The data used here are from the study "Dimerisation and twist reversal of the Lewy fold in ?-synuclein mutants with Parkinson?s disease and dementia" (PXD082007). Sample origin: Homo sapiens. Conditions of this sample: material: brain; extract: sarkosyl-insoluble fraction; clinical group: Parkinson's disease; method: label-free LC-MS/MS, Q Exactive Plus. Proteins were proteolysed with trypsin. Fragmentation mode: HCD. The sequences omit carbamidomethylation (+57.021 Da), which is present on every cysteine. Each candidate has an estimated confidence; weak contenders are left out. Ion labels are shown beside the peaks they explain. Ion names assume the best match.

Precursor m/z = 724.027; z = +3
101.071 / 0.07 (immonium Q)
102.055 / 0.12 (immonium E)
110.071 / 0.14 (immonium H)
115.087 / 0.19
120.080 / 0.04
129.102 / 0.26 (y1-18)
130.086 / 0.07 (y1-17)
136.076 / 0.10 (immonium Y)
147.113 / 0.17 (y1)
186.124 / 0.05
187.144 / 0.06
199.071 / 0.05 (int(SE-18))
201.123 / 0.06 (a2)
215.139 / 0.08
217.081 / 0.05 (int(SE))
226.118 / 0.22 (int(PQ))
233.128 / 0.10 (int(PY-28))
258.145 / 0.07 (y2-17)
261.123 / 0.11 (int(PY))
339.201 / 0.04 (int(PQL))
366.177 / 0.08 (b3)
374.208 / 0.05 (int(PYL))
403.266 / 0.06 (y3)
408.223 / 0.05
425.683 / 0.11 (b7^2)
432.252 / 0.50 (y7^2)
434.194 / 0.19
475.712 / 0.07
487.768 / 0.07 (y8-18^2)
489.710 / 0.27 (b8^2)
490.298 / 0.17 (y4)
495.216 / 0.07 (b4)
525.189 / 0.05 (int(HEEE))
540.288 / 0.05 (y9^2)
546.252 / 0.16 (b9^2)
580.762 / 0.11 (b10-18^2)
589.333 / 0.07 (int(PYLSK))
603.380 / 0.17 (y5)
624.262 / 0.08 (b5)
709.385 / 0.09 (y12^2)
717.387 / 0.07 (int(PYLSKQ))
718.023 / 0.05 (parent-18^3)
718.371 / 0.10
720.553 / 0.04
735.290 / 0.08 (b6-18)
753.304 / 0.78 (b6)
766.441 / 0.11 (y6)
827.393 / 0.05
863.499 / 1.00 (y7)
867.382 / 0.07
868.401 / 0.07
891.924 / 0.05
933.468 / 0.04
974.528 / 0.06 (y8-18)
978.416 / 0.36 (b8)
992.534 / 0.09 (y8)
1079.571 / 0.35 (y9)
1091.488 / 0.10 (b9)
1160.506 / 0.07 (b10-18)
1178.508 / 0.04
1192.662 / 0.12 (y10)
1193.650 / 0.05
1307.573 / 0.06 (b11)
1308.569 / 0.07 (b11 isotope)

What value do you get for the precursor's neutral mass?
Using (m/z − 1.00728) × 3, the mass is 2169.059 Da.

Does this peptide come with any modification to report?
None to report.

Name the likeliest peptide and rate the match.
LDHEEEPQLSEPYLSKQK (0.99)

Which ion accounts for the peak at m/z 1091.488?
Ion: b9. m/z: 1091.488. Corresponds to the first 9 residues (LDHEEEPQL), charge 1+.

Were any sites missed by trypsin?
No cut occurred after K16, so the count is 1.

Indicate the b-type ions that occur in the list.
b3, b4, b5, b6, b7, b8, b9 and b11.